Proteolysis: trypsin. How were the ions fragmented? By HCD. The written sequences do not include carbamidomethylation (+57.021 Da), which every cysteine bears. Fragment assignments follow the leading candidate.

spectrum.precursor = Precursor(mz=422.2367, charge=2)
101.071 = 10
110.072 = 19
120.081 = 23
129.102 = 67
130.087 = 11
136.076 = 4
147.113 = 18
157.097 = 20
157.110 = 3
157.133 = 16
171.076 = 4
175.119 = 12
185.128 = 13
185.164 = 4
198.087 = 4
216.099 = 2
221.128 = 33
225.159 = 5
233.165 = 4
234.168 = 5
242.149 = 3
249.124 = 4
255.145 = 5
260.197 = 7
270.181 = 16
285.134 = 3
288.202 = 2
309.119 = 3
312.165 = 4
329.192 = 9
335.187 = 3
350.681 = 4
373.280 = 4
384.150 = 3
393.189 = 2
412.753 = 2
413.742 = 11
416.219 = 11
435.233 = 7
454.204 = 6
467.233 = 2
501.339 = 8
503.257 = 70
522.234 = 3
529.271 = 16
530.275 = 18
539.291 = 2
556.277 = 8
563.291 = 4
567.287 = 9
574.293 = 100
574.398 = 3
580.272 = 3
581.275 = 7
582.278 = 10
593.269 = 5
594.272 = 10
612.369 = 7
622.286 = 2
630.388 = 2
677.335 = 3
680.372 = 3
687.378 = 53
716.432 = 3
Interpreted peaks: 175.119 = y1 +R; 329.192 = y3 +GP; 503.257 = y5 +SS; 574.293 = y6 +A; 687.378 = y7 +I; 157.097 = b2 +GV; 270.181 = b3 +I; 157.110 = y1-18; 255.145 = y2-17; 312.165 = y3-17; 556.277 = y6-18; 335.187 = y7-18^2; 129.102 = a2; 157.133 = internal-IA-28; 185.128 = internal-IA
Top hit: GVIASSGPR
Certainty: 99%
Backbone bonds with an ion: 5 of 8
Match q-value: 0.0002
Precursor neutral mass: 842.459 Da
Order not fixed by the main ion series: G1-V2, G7-P8